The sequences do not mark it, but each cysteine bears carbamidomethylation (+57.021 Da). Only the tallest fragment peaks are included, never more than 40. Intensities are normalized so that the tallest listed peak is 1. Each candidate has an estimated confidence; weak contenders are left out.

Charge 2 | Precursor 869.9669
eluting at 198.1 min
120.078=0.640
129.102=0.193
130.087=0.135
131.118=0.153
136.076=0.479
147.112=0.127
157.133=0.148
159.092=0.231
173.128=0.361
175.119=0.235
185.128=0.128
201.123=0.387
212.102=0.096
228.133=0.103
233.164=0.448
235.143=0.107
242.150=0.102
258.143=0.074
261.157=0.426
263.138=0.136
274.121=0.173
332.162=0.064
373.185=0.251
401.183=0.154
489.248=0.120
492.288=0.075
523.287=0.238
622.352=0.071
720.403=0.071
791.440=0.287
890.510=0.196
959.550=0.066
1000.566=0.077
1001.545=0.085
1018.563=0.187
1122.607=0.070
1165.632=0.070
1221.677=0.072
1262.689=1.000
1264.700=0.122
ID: SLMSVWTALQVYVNK
Est. probability: 90%
Runners-up: none
Modifications: none; Theoretical neutral mass: 1737.9124 Da; Error: +3.9 ppm; Explained intensity: 41%; Cleavages seen: 7 of 14; Source protein: Adenylyl cyclase-associated protein (G4LVI8); Position in protein: 185-199; Organism: Schistosoma mansoni; Measured neutral mass: 1737.919 Da
Annotation: 129.10 -> y1-H2O, 130.09 -> y1-NH3, 136.08 -> Y immonium, 147.11 -> y1, 159.09 -> W immonium, 173.13 -> a2, 201.12 -> b2, 261.16 -> y2, 332.16 -> b3, 373.19 -> int. SVW, 401.18 -> b4-H2O, 523.29 -> y4, 622.35 -> y5, 1018.56 -> y9-NH3, 1221.68 -> y10
Apparently also in the isolation window: FLSQPFQVAEVFIGR [z=2] - 175.12 -> y1, 720.40 -> y6, 791.44 -> y7, 890.51 -> y8, 1165.63 -> y10, 1262.69 -> y11

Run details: Source species: Schistosoma mansoni. Sample details: material: male head; time: adult, 45 days after mouse infection; sex: male. Proteins were cut into peptides with trypsin.